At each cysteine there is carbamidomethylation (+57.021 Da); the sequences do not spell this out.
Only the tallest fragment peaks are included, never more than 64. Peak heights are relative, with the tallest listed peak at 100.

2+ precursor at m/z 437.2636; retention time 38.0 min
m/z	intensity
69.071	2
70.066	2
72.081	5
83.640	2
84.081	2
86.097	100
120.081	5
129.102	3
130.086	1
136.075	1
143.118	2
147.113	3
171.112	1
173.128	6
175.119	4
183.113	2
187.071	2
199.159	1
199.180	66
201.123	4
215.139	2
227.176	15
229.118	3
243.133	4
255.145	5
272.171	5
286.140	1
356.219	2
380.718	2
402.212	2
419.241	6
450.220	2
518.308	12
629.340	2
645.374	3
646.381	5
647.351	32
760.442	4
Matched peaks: 175.119 y1, 272.171 y2, 419.241 y3, 518.308 y4, 647.351 y5, 760.442 y6, 380.718 y6++, 227.176 b2, 356.219 b3, 255.145 y2-NH3, 402.212 y3-NH3, 629.340 y5-H2O, 199.180 a2, 201.123 EV-CO internal, 215.139 IE-CO internal, 229.118 EV internal, 243.133 IE internal, 70.066 P immonium, 72.081 V immonium, 86.097 L/I immonium, 120.081 F immonium
Interpretation: IIEVFPR (high, 99%)
Mods: none
Elemental formula: C42H68N10O10
Theoretical neutral mass: 872.5120 Da
Precursor error: +0.8 ppm
Bond coverage: 6 of 6
Measured neutral mass: 872.513 Da

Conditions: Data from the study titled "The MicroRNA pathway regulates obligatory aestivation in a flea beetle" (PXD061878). Origin (species): Psylliodes chrysocephalus. Conditions of this sample: material: whole body, adult females (pool of 4). Digestion protease: trypsin. Spectra were recorded on Q Exactive using HCD fragmentation.